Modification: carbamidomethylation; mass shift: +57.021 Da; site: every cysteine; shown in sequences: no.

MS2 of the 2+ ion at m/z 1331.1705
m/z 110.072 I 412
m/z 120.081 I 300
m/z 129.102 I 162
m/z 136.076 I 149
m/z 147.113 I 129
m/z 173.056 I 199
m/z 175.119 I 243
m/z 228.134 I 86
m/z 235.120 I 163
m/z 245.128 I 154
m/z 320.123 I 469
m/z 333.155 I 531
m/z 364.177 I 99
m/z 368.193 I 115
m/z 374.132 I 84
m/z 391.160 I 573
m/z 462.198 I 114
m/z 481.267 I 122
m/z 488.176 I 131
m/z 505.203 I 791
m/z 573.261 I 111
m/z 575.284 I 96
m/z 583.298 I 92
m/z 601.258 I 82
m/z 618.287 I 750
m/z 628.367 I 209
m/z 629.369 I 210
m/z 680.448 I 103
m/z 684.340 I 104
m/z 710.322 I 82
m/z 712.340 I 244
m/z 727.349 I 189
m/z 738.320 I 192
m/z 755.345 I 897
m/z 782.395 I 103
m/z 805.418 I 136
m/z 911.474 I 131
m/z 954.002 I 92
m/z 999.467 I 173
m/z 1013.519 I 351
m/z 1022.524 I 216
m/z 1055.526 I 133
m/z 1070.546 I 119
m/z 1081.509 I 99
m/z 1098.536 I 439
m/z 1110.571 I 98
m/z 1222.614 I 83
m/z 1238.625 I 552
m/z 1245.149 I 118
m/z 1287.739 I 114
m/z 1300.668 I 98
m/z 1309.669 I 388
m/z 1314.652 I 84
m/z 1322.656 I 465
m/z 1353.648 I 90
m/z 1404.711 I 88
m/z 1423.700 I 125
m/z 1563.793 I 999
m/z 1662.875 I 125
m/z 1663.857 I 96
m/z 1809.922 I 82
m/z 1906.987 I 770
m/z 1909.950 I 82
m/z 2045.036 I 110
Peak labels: {"1563.793": "y13", "755.345": "b6", "505.203": "b4", "1906.987": "y16", "618.287": "b5", "391.160": "b3", "1238.625": "y10", "333.155": "int FAN", "320.123": "b2", "1322.656": "p-NH3^2+", "1098.536": "b9", "110.072": "imm. H", "1013.519": "y17-H2O^2+", "120.081": "imm. F", "175.119": "y1", "1022.524": "y17^2+", "173.056": "b1", "738.320": "b6-NH3", "727.349": "a6", "999.467": "b8", "235.120": "int HP", "245.128": "int PF", "136.076": "imm. Y", "911.474": "y7", "488.176": "b4-NH3", "1423.700": "b12", "1662.875": "y14", "1070.546": "y18-NH3^2+", "1245.149": "y21^2+", "782.395": "y13^2+", "1081.509": "b9-NH3", "1110.571": "y9", "954.002": "y16^2+", "1353.648": "y11", "228.134": "int NI", "1809.922": "y15", "601.258": "b5-NH3"}
Interpretation: [Carbamyl]-EFANIHPFVPLDQAQGYQQLFR, secure, 99%
Modifications: carbamylation on the N-terminus
Calculated mass: 2660.3136 Da
Mass error: +4.8 ppm
Protein's organism: Homo sapiens
Precursor neutral mass: 2660.326 Da
Residues whose order the peaks leave open: P10-L11, A14-Q15, G16-F21

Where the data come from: Biological source: Homo sapiens. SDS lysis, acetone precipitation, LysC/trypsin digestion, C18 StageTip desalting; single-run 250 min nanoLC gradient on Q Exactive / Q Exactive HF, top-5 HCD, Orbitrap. Conditions of this sample: material: cell line; strain: SNU119. Enzyme: trypsin. Fragmentation technique: HCD.